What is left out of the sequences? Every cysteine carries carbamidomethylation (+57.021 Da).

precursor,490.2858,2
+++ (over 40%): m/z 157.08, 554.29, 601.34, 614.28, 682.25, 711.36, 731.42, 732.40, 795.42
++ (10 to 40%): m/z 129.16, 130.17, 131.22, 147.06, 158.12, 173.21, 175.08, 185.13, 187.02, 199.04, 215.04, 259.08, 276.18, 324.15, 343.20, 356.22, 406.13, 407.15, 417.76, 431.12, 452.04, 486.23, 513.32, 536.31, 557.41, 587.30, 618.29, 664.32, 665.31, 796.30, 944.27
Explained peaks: 147.06 y1, 407.15 y3, 554.29 y4, 682.25 y5, 795.42 y6, 185.13 b2, 129.16 y1-H2O, 536.31 y4-H2O, 664.32 y5-H2O, 157.08 a2, 796.30 y6 13C
Candidate peptides:
1. AIIQFM(ox)LK: confident, 98%
Monoisotopic mass: 978.5572 Da; Explained intensity: 34%; Bonds covered: 5 of 7; Observed mass: 978.557 Da; Residues the ladder does not order: A1-I2, M6-L7

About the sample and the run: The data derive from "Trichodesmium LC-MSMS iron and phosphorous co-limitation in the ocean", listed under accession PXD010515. Sample: Trichodesmium erythraeum IMS101. Recorded for this sample: strain: IMS101. Enzymatic digestion was performed using trypsin. The instrument was Orbitrap Fusion. Fragments were measured at unit resolution, so match them within 0.5 m/z.